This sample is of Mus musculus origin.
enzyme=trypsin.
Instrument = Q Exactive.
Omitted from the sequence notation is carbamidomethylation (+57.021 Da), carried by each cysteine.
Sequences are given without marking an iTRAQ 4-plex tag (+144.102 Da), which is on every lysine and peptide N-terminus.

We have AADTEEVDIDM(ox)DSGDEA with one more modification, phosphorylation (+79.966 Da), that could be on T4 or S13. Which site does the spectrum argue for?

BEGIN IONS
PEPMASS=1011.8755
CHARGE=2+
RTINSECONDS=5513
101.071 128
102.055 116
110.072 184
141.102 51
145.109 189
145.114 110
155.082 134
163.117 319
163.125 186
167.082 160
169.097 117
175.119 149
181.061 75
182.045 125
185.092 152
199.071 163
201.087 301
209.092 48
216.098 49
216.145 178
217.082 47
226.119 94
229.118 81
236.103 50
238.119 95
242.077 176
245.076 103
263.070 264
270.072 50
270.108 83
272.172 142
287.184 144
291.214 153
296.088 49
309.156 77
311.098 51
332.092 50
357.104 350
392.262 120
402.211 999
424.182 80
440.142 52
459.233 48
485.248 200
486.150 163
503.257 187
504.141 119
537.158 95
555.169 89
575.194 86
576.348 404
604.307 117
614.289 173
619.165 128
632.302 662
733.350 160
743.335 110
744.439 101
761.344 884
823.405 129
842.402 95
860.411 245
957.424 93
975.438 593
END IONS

Site assignment: S13 (AADTEEVDIDM(ox)DS(ph)GDEA). The signal assigned to b(5) at 632.302, b(6) at 761.344 and b(8) at 975.438 is compatible with S13 and not with T4.

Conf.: 0.99
Fragment matches: imm E at 102.055, whole tag at 145.109, int(DT-H2O) at 199.071, y(2)-H2O at 201.087, b(1) at 216.145, int(DT) at 217.082, int(EV) at 229.118, int(DE) at 245.076, int(DM(ox)) at 263.070, b(2) at 287.184, b(3) at 402.211, b(4)-H2O at 485.248, b(4) at 503.257, y(6)-H3PO4 at 575.194, a(5) at 604.307, b(5)-H2O at 614.289, b(5) at 632.302, a(6) at 733.350, b(6)-H2O at 743.335, b(6) at 761.344, b(7)-H2O at 842.402, b(7) at 860.411, b(8)-H2O at 957.424, b(8) at 975.438